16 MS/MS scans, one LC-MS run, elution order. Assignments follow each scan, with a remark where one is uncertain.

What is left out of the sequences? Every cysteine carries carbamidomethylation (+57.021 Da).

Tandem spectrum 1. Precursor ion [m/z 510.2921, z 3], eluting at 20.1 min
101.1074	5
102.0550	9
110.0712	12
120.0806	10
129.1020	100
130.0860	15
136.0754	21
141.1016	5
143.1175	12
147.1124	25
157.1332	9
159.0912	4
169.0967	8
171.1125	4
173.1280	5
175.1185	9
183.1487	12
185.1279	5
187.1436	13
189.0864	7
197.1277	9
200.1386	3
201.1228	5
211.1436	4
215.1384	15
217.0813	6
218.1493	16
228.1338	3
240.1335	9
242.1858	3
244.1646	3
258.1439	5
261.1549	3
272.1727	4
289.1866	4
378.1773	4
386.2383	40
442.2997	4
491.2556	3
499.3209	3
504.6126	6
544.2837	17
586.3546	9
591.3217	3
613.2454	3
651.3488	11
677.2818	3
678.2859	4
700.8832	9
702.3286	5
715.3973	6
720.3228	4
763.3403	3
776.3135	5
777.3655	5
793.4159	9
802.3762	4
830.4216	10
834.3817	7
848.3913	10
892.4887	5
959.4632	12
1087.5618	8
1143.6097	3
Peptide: KVTIKEDESLPAAK
How sure: 99%
Modifications: none
Mass error: +2.4 ppm
Share of listed intensity explained: 55%
Residues whose order the peaks leave open: T3-I4
Annotation:
  147.11 y1
  218.15 y2
  289.19 y3
  386.24 y4
  499.32 y5
  586.35 y6
  715.40 y7
  830.42 y8
  959.46 y9
  1087.56 y10
  544.28 y10(2+)
  651.35 y12(2+)
  700.88 y13(2+)
  442.30 b4
  129.10 y1-H2O
  130.09 y1-NH3
  200.14 y2-H2O
  201.12 y2-NH3
  211.14 b2-NH3
  101.11 a1
  504.61 precursor-NH3(3+)
  240.13 PAA internal
  102.06 E immonium

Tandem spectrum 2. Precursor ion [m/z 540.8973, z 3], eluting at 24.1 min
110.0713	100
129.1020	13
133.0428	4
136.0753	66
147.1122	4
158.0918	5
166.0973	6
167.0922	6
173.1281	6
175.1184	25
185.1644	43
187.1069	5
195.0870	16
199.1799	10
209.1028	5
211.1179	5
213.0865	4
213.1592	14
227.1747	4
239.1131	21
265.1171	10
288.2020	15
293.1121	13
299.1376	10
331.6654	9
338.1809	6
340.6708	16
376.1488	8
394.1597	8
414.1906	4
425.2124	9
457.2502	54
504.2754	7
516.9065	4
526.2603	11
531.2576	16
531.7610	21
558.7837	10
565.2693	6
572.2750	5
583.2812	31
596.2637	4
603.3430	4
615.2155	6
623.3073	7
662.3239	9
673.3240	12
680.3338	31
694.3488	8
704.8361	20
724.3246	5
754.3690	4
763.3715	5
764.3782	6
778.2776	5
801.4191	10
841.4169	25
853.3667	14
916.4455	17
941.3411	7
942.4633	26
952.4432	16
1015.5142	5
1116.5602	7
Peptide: YYGHSMSDPGTSYR
How sure: 90%
Modifications: none
Mass error: +1.6 ppm
Share of listed intensity explained: 38%
Residues whose order the peaks leave open: Y1-D8
Annotation:
  175.12 y1
  338.18 y2
  425.21 y3
  526.26 y4
  583.28 y5
  680.33 y6
  340.67 y6(2+)
  941.34 b8
  158.09 y1-NH3
  565.27 y5-H2O
  662.32 y6-H2O
  331.67 y6-H2O(2+)
  299.14 a2
  110.07 H immonium
  136.08 Y immonium
Another precursor seems to contribute: IVYETVDKTDPNAR, 3+, precursor 540.95. Ions: b2 213.16, y4 457.25, y5 572.28, y6 673.32, y7 801.42, y8 916.45, y9 1015.51, y10 1116.56

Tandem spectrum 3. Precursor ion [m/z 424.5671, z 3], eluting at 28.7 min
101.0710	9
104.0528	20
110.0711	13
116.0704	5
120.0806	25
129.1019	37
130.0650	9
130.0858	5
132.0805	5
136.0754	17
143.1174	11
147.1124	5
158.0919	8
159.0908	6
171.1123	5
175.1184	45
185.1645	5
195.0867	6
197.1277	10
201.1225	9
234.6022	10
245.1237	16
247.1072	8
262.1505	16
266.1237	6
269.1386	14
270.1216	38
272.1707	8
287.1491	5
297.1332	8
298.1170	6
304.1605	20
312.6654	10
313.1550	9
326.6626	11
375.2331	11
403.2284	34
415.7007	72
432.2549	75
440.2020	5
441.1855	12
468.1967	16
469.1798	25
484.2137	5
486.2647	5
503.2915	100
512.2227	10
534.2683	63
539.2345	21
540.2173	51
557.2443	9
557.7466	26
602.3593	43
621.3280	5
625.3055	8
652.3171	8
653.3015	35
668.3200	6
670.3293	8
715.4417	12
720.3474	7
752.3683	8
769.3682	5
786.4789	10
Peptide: QYGHALVAGISR
How sure: 99%
Modifications: none
Mass error: +1.0 ppm
Share of listed intensity explained: 58%
Residues whose order the peaks leave open: Q1-H4
Annotation:
  175.12 y1
  262.15 y2
  375.23 y3
  432.25 y4
  503.29 y5
  602.36 y6
  715.44 y7
  786.48 y8
  557.24 b5
  670.33 b6
  158.09 y1-NH3
  245.12 y2-NH3
  486.26 y5-NH3
  468.20 b4-H2O
  469.18 b4-NH3
  234.60 b4-H2O(2+)
  539.23 b5-H2O
  540.22 b5-NH3
  270.12 b5-H2O(2+)
  652.32 b6-H2O
  653.30 b6-NH3
  326.66 b6-H2O(2+)
  752.37 b7-NH3
  101.07 a1
  143.12 VA-CO internal
  171.11 VA internal
  195.09 GH internal
  201.12 IS internal
  266.12 GHA internal
  110.07 H immonium
  136.08 Y immonium

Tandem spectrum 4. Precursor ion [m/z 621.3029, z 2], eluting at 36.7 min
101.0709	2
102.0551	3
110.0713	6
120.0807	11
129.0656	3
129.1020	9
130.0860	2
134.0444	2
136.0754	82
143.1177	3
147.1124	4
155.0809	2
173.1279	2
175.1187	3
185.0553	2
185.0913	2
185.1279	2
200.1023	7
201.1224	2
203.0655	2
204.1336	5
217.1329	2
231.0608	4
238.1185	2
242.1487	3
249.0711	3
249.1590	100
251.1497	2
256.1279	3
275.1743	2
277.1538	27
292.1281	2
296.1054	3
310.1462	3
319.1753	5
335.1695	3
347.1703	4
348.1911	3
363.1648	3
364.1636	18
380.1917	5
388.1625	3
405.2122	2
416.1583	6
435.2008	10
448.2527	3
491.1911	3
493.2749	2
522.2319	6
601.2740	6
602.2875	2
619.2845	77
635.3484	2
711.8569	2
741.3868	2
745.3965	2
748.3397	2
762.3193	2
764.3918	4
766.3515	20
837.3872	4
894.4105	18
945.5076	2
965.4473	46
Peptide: YIAGAFPSACGK
How sure: 99%
Modifications: only the fixed ones
Mass error: +0.2 ppm
Share of listed intensity explained: 84%
Residues whose order the peaks leave open: Y1-I2
Annotation:
  147.11 y1
  204.13 y2
  364.16 y3
  435.20 y4
  522.23 y5
  619.28 y6
  310.15 y6(2+)
  766.35 y7
  837.39 y8
  894.41 y9
  965.45 y10
  277.15 b2
  348.19 b3
  405.21 b4
  129.10 y1-H2O
  130.09 y1-NH3
  601.27 y6-H2O
  748.34 y7-H2O
  249.16 a2
  101.07 AG-CO internal
  129.07 AG internal
  185.09 PS internal
  185.13 IA internal
  200.10 AGA internal
  238.12 PSA-H2O internal
  242.15 IAG internal
  256.13 PSA internal
  347.17 AGAF internal
  416.16 PSAC internal
  120.08 F immonium
  136.08 Y immonium

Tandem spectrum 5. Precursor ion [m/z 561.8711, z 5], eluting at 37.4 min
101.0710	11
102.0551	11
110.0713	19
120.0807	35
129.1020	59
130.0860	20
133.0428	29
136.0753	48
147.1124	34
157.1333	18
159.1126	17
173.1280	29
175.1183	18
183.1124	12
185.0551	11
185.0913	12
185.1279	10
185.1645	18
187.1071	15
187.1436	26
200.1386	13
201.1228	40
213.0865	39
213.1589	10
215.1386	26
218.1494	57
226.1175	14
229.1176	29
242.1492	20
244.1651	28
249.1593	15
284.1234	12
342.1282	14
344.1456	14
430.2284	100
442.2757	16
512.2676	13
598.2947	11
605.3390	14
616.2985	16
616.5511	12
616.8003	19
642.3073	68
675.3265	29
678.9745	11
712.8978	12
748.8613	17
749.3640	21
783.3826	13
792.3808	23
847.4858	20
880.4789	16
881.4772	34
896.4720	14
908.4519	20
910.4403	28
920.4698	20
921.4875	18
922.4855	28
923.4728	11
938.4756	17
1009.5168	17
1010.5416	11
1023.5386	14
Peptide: IDDPEDKKPEDWDKPQNIPDPDAK
How sure: 90%
Modifications: none
Mass error: +1.8 ppm
Share of listed intensity explained: 33%
Residues whose order the peaks leave open: I1-D2, P4-I18, P19-D20, P21-D22
Annotation:
  147.11 y1
  218.15 y2
  430.23 y4
  642.31 y6
  229.12 b2
  344.15 b3
  129.10 y1-H2O
  130.09 y1-NH3
  200.14 y2-H2O
  201.12 a2
  284.12 PDA internal
  342.13 DPE internal
  101.07 Q immonium
  102.06 E immonium

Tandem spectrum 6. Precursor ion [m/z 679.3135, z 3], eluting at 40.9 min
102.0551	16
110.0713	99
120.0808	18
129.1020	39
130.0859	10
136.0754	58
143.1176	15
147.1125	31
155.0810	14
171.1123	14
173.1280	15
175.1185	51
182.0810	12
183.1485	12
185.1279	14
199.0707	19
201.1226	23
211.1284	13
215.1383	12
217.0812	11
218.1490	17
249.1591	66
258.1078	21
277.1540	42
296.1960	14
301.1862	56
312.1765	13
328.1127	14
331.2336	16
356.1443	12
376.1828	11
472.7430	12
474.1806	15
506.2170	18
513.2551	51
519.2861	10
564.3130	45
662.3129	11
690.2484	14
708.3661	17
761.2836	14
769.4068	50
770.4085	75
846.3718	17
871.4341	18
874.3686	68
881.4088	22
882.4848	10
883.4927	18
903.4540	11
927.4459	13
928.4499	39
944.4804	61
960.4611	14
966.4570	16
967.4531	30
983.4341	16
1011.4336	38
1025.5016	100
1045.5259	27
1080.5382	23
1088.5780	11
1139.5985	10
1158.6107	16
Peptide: ERECDAIHPGYGFLSER
How sure: 99%
Modifications: only the fixed ones
Mass error: -1.5 ppm
Share of listed intensity explained: 39%
Residues whose order the peaks leave open: E1-D5, G12-E16
Annotation:
  175.12 y1
  708.37 y6
  871.43 y7
  928.45 y8
  1025.50 y9
  513.26 y9(2+)
  690.25 b5
  761.28 b6
  874.37 b7
  1011.43 b8
  506.22 b8(2+)
  102.06 a1
  846.37 a7
  983.43 a8
  110.07 H immonium
  120.08 F immonium
  136.08 Y immonium

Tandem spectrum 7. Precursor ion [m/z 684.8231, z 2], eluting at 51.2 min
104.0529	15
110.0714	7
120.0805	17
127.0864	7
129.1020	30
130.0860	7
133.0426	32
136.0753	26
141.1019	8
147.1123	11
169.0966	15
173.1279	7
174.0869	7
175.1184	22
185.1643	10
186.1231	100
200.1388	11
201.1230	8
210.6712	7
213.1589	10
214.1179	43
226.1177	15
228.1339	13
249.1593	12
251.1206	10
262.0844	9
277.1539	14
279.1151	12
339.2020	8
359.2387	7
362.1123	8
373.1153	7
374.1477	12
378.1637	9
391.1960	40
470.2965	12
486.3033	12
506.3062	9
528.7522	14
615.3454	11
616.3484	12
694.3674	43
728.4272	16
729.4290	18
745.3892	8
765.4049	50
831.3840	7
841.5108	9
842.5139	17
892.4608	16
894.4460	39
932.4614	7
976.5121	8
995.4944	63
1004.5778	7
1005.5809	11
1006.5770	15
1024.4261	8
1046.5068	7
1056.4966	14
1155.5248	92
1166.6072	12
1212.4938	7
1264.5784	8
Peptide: NVCTEAGMFAIR
How sure: 99%
Modifications: only the fixed ones
Mass error: -0.7 ppm
Share of listed intensity explained: 51%
Residues whose order the peaks leave open: N1-V2, G7-M8, A10-I11
Annotation:
  175.12 y1
  359.24 y3
  506.31 y4
  694.37 y6
  765.40 y7
  894.45 y8
  995.49 y9
  1155.52 y10
  214.12 b2
  374.15 b3
  186.12 a2
  251.12 MF-CO internal
  262.08 CT internal
  279.12 MF internal
  104.05 M immonium
  120.08 F immonium
  133.04 C(cam) immonium

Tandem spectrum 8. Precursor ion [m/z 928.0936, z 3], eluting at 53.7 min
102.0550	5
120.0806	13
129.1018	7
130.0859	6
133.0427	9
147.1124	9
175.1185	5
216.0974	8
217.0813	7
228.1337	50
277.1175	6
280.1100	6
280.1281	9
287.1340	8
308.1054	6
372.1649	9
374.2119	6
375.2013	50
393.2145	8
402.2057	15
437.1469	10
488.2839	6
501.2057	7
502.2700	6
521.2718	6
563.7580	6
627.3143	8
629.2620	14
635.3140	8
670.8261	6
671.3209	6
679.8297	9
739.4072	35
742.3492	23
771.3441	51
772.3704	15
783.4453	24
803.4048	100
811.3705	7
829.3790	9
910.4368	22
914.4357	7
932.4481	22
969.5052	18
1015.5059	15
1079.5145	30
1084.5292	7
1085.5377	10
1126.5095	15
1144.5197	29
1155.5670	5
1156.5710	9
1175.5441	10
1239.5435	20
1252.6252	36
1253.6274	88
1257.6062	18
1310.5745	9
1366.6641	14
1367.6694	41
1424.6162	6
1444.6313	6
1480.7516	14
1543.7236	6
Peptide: AYHEQLSVSEITNACFEPANQM(ox)VK
How sure: 90%
Modifications: oxidation on M22
Mass error: -5.3 ppm
Share of listed intensity explained: 55%
Residues whose order the peaks leave open: A1-H3, V8-E10, P18-A19, M22-V23
Annotation:
  147.11 y1
  393.21 y3
  521.27 y4
  635.31 y5
  803.40 y7
  402.21 y7(2+)
  932.45 y8
  1079.51 y9
  1239.54 y10
  1310.57 y11
  1424.62 y12
  372.16 b3
  501.21 b4
  629.26 b5
  742.35 b6
  829.38 b7
  1144.52 b10
  1257.61 b11
  679.83 b12(2+)
  1543.72 b14
  772.37 b14(2+)
  129.10 y1-H2O
  130.09 y1-NH3
  739.41 y7-CH4SO
  914.44 y8-H2O
  1175.54 y10-CH4SO
  811.37 b7-H2O
  910.44 b8-H2O
  1126.51 b10-H2O
  563.76 b10-H2O(2+)
  670.83 b12-H2O(2+)
  671.32 b12-NH3(2+)
  216.10 TN internal
  217.08 SE internal
  277.12 FE internal
  280.11 CF-CO internal
  287.13 TNA internal
  308.11 CF internal
  437.15 CFE internal
  102.06 E immonium
  120.08 F immonium
  133.04 C(cam) immonium
Another precursor seems to contribute: VQFINPADGEPAIQGAAR, 2+, precursor 927.48. Ions: y1 175.12, b2 228.13, y4 374.21, b3 375.20, b4 488.28, y5 502.27, y8 783.45, y10 969.51, y11 1084.53, y12 1155.57, y13 1252.63, y14 1366.66

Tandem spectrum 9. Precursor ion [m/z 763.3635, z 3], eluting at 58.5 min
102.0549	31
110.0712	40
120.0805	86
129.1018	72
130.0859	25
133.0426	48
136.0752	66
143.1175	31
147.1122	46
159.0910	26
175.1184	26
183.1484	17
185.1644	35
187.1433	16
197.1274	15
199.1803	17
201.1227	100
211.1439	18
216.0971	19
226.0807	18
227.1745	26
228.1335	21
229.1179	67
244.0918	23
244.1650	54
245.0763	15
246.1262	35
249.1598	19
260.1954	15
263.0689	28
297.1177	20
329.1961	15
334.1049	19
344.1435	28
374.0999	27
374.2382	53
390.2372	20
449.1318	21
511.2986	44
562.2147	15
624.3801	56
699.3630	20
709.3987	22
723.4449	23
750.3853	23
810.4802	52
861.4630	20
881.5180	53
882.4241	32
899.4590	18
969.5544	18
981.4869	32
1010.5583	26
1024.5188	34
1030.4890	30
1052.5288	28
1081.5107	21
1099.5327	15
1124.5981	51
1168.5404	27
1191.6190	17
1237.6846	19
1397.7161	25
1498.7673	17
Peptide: VEDM(ox)ADLTCLNEASVLHNLK
How sure: 90%
Modifications: oxidation on M4
Mass error: -6.0 ppm
Share of listed intensity explained: 57%
Residues whose order the peaks leave open: V1-E2, D6-L7
Annotation:
  147.11 y1
  260.20 y2
  374.24 y3
  511.30 y4
  624.38 y5
  723.44 y6
  810.48 y7
  881.52 y8
  1010.56 y9
  1124.60 y10
  1237.68 y11
  1397.72 y12
  699.36 y12(2+)
  1498.77 y13
  899.46 y16(2+)
  1030.49 y18(2+)
  229.12 b2
  344.14 b3
  562.21 b5
  129.10 y1-H2O
  130.09 y1-NH3
  201.12 a2
  216.10 NE-CO internal
  226.08 NE-H2O internal
  228.13 LN internal
  244.09 NE internal
  245.08 ED internal
  263.07 DM(ox) internal
  334.10 DM(ox)A internal
  449.13 DM(ox)AD internal
  102.05 E immonium
  110.07 H immonium
  133.04 C(cam) immonium

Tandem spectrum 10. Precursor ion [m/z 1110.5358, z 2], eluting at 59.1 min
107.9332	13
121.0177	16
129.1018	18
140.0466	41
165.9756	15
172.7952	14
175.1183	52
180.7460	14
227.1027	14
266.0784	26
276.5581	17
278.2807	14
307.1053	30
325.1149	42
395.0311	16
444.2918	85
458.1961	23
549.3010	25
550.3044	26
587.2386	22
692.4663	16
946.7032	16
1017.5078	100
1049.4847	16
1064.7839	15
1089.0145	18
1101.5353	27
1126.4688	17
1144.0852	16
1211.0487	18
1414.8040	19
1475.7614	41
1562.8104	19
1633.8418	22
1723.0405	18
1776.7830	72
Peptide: ADRDEASPYAAMLAAQDVAVR
How sure: 90%
Modifications: none
Mass error: -3.2 ppm
Share of listed intensity explained: 48%
Residues whose order the peaks leave open: A1-D2, R3-D4, P8-D17, V18-V20
Annotation:
  175.12 y1
  444.29 y4
  1475.76 y14
  1562.81 y15
  1633.84 y16
  1017.51 y19(2+)
  458.20 b4
  587.24 b5
  1776.78 b17
  1101.54 precursor-H2O(2+)

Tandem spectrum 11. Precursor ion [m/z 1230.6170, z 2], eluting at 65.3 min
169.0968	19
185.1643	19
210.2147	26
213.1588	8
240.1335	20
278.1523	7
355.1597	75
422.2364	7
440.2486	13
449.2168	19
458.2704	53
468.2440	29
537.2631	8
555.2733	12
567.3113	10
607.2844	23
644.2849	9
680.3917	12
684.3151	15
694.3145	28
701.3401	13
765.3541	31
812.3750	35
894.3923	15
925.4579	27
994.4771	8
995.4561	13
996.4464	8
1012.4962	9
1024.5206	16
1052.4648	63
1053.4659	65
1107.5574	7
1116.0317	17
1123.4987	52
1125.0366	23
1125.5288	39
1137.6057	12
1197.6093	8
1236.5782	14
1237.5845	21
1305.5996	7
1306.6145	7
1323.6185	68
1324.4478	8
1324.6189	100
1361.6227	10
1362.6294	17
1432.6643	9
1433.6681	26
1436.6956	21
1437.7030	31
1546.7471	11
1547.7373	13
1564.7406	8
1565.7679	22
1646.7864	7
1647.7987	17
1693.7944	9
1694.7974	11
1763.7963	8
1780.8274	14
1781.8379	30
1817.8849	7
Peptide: VIPAADLSEQISLAGTEASGTGNMK
How sure: 99%
Modifications: none
Mass error: -0.8 ppm
Share of listed intensity explained: 63%
Residues whose order the peaks leave open: V1-I2, P3-D6, G15-T16, G20-T21, G22-N23, M24-K25
Annotation:
  278.15 y2
  449.22 y4
  607.28 y6
  694.31 y7
  765.35 y8
  894.39 y9
  1052.46 y11
  1123.50 y12
  1236.58 y13
  1323.62 y14
  1436.70 y15
  1564.74 y16
  1693.79 y17
  1780.83 y18
  213.16 b2
  567.31 b6
  680.39 b7
  1024.52 b10
  1137.61 b11
  1305.60 y14-H2O
  1546.75 y16-H2O
  1547.74 y16-NH3
  1763.80 y18-NH3
  996.45 y20-NH3(2+)
  1116.03 y23-NH3(2+)
  185.16 a2
  240.13 PAA internal
  355.16 PAAD internal
  468.24 PAADL internal
  555.27 PAADLS internal
  1053.47 y11 13C
  1324.62 y14 13C
  1437.70 y15 13C
  1694.80 y17 13C

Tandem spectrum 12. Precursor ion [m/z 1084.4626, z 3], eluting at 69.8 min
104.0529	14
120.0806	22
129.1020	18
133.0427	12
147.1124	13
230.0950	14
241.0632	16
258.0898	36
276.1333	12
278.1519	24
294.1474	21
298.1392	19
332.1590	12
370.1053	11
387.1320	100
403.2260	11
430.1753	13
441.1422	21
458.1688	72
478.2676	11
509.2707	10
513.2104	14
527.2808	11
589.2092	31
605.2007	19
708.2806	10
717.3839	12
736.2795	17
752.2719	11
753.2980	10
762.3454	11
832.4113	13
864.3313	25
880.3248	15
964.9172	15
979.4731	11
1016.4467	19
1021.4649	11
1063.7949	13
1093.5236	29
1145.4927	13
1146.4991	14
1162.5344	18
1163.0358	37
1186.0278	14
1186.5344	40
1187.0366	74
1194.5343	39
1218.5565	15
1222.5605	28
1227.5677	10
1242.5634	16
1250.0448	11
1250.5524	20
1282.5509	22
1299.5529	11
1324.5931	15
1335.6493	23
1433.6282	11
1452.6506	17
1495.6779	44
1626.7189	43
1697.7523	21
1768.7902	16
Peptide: CPEAMFQPSFLGM(ox)ESAGIHETCYNSIMK
How sure: 55%
Could also be: CPEAM(ox)FQPSFLGMESAGIHETCYNSIMK, 35%
Same sequence; the site is what is uncertain.
Annotation for the leading candidate:
  147.11 y1
  278.15 y2
  478.27 y4
  1016.45 y8
  1145.49 y9
  1282.55 y10
  1452.65 y12
  762.35 y13(2+)
  1194.53 y21(2+)
  258.09 b2
  387.13 b3
  458.17 b4
  589.21 b5
  736.28 b6
  864.33 b7
  129.10 y1-H2O
  1162.53 y21-CH4SO(2+)
  1186.03 y21-NH3(2+)
  1250.04 y22-NH3(2+)
  133.04 a1
  230.10 a2
  430.18 a4
  708.28 a6
  298.14 PEA internal
  332.16 PSF internal
  104.05 M immonium
  120.08 F immonium
  1146.50 y9 13C
  1163.04 y21-CH4SO(2+) 13C
  1250.55 y22-NH3(2+) 13C

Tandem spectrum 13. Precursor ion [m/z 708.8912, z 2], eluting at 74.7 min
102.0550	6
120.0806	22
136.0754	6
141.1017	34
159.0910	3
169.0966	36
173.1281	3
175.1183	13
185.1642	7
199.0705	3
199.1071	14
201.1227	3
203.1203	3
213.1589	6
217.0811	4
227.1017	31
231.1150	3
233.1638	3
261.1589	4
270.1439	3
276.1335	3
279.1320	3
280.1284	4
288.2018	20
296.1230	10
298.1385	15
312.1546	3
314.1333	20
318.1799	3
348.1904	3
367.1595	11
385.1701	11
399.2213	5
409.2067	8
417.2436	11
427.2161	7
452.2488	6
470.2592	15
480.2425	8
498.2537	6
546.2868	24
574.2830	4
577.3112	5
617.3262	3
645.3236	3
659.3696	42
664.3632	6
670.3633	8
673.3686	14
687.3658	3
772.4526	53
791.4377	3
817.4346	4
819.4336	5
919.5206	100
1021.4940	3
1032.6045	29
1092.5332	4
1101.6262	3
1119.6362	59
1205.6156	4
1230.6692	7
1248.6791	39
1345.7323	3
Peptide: APESLFLLEELR
How sure: 99%
Modifications: none
Mass error: +1.3 ppm
Share of listed intensity explained: 88%
Residues whose order the peaks leave open: none
Annotation:
  175.12 y1
  288.20 y2
  417.24 y3
  546.29 y4
  659.37 y5
  772.45 y6
  919.52 y7
  1032.60 y8
  1119.64 y9
  1248.68 y10
  1345.73 y11
  673.37 y11(2+)
  169.10 b2
  298.14 b3
  385.17 b4
  498.25 b5
  645.32 b6
  1101.63 y9-H2O
  1230.67 y10-H2O
  664.36 y11-H2O(2+)
  280.13 b3-H2O
  367.16 b4-H2O
  480.24 b5-H2O
  141.10 a2
  270.14 a3
  470.26 a5
  617.33 a6
  173.13 SL-CO internal
  199.07 ES-H2O internal
  199.11 PE-CO internal
  201.12 SL internal
  217.08 ES internal
  227.10 PE internal
  233.16 LF-CO internal
  261.16 LF internal
  296.12 PES-H2O internal
  314.13 PES internal
  348.19 SLF internal
  427.22 PESL internal
  574.28 PESLF internal
  687.37 PESLFL internal
  102.06 E immonium
  120.08 F immonium

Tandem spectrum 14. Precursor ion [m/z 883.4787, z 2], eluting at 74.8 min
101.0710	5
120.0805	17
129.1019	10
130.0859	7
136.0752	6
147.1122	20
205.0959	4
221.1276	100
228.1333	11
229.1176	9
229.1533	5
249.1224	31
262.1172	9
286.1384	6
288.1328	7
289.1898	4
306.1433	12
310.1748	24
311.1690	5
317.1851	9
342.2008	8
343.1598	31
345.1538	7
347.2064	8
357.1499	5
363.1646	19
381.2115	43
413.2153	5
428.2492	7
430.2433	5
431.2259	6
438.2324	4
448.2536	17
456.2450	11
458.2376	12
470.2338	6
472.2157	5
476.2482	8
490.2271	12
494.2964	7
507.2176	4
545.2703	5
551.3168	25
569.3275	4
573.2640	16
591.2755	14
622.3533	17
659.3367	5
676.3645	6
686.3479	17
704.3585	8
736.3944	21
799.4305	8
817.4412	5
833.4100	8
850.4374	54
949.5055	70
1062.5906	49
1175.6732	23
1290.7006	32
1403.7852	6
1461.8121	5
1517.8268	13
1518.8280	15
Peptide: TFGGLDLLVNNAGIAYK
How sure: 99%
Modifications: none
Mass error: +1.0 ppm
Share of listed intensity explained: 87%
Residues whose order the peaks leave open: T1-F2
Annotation:
  147.11 y1
  310.17 y2
  381.21 y3
  494.30 y4
  551.32 y5
  622.35 y6
  736.39 y7
  850.44 y8
  949.51 y9
  1062.59 y10
  1175.67 y11
  1290.70 y12
  1403.79 y13
  1517.83 y15
  249.12 b2
  306.14 b3
  363.16 b4
  476.25 b5
  591.28 b6
  704.36 b7
  817.44 b8
  129.10 y1-H2O
  130.09 y1-NH3
  833.41 y8-NH3
  288.13 b3-H2O
  345.15 b4-H2O
  458.24 b5-H2O
  573.26 b6-H2O
  686.35 b7-H2O
  799.43 b8-H2O
  221.13 a2
  448.25 a5
  676.36 a7
  205.10 FG internal
  228.13 GGL internal
  229.12 LD internal
  262.12 FGG internal
  286.14 GLD internal
  342.20 LDL internal
  343.16 GGLD internal
  357.15 NNAG internal
  120.08 F immonium
  136.08 Y immonium
  1518.83 y15 13C

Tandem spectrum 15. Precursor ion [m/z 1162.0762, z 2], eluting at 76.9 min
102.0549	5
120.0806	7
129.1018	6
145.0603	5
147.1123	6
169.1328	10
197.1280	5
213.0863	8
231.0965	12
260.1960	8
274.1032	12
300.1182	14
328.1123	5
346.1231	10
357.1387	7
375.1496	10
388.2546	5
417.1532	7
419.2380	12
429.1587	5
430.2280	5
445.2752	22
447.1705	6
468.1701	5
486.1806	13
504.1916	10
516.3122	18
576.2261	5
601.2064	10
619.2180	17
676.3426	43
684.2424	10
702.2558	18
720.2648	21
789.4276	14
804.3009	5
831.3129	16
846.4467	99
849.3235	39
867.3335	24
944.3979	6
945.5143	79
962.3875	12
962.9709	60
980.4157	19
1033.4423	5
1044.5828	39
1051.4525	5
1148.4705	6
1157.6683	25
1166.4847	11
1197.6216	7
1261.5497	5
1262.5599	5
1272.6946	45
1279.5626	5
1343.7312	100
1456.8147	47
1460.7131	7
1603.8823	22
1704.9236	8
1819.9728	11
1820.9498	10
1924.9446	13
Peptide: SGETEDTFIADLVVGLCAGQIK
How sure: 99%
Modifications: only the fixed ones
Mass error: -1.5 ppm
Share of listed intensity explained: 80%
Residues whose order the peaks leave open: S1-G2
Annotation:
  147.11 y1
  260.20 y2
  388.25 y3
  445.28 y4
  516.31 y5
  676.34 y6
  789.43 y7
  846.45 y8
  945.51 y9
  1044.58 y10
  1157.67 y11
  1272.69 y12
  1343.73 y13
  1456.81 y14
  1603.88 y15
  1704.92 y16
  145.06 b2
  274.10 b3
  375.15 b4
  504.19 b5
  619.22 b6
  720.26 b7
  867.33 b8
  980.42 b9
  1051.45 b10
  1166.48 b11
  1279.56 b12
  129.10 y1-H2O
  357.14 b4-H2O
  486.18 b5-H2O
  601.21 b6-H2O
  702.26 b7-H2O
  849.32 b8-H2O
  1033.44 b10-H2O
  1148.47 b11-H2O
  1261.55 b12-H2O
  213.09 ET-H2O internal
  231.10 ET internal
  328.11 TED-H2O internal
  346.12 TED internal
  417.15 CAGQ internal
  447.17 TEDT internal
  102.05 E immonium
  120.08 F immonium
  1262.56 b12-H2O 13C

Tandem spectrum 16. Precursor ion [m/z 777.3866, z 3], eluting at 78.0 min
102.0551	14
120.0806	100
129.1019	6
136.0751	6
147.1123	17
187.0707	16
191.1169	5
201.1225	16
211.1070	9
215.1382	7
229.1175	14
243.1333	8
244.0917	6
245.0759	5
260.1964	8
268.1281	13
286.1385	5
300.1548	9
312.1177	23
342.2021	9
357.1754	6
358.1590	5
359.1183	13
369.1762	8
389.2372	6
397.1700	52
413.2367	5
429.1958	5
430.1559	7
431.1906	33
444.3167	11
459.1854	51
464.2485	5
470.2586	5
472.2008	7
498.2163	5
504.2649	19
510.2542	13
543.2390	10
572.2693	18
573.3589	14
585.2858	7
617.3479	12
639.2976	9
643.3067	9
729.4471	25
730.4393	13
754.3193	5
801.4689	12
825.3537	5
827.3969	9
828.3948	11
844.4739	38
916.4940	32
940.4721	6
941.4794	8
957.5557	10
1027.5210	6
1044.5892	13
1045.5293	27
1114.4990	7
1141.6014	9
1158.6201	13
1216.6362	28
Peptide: (pyro)-QEAFLADENLGDSLDGVEALIK
How sure: 99%
Modifications: cyclisation to pyroglutamate on the N-terminus
Mass error: +2.3 ppm
Share of listed intensity explained: 63%
Residues whose order the peaks leave open: Q1-E2, D7-L10, G11-D12, G16-V17, A19-L20
Annotation:
  147.11 y1
  260.20 y2
  444.32 y4
  573.36 y5
  729.45 y7
  844.47 y8
  957.56 y9
  1044.59 y10
  1216.64 y12
  1045.53 y20(2+)
  312.12 b3
  459.19 b4
  572.27 b5
  643.31 b6
  1114.50 b10
  129.10 y1-H2O
  1141.60 y11-H2O
  431.19 a4
  187.07 AD internal
  201.12 SL internal
  229.12 LD internal
  244.09 EN internal
  245.08 DE internal
  286.14 LGD internal
  300.15 LAD internal
  357.18 ENL internal
  359.12 DEN internal
  413.24 VEAL internal
  429.20 LADE internal
  430.16 ADEN internal
  472.20 DENL internal
  102.06 E immonium
  120.08 F immonium

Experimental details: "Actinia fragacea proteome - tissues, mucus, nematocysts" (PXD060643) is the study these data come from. Sample from Actinia fragacea. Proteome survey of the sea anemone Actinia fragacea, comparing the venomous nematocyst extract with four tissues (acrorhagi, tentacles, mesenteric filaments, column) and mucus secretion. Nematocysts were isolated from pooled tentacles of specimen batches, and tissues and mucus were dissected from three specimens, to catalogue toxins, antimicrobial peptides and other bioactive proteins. Recorded for this sample: material: nematocysts; extract: SDT buffer protein extract, trypsin digest. Proteins were digested with trypsin. Acquired on Q Exactive HF.